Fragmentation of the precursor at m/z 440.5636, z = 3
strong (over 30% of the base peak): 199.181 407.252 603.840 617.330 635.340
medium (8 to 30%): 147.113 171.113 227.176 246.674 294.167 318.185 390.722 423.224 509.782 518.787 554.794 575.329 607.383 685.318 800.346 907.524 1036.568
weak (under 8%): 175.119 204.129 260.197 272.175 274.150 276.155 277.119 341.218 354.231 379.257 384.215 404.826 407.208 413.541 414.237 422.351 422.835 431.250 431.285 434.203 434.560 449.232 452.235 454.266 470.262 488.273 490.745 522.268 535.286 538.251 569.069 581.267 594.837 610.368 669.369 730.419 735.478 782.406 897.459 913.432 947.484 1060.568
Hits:
1) RHLLDFDFEK: very high
Chemical formula: C61H90N16O17
Monoisotopic mass: 1318.6670 Da
Matched intensity: 23%
Bonds covered: 8 of 9
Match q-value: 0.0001
Order not shown by the fragments: R1-H2
Marked peaks:
147.11 → y1
204.13 → b3++
276.16 → y2
294.17 → b2
318.19 → b5++
379.26 → a3
407.25 → b3
423.22 → y3
434.56 → p-H2O+++
449.23 → b7++
538.25 → y4
685.32 → y5
800.35 → y6
897.46 → b7
913.43 → y7

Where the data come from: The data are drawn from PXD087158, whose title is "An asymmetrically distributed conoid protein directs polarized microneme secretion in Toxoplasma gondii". Organism of origin: Toxoplasma gondii ME49. Conditions of this sample: extract: streptavidin enrichment of biotinylated proteins, in-gel tryptic digest. Protein digestion was performed with trypsin.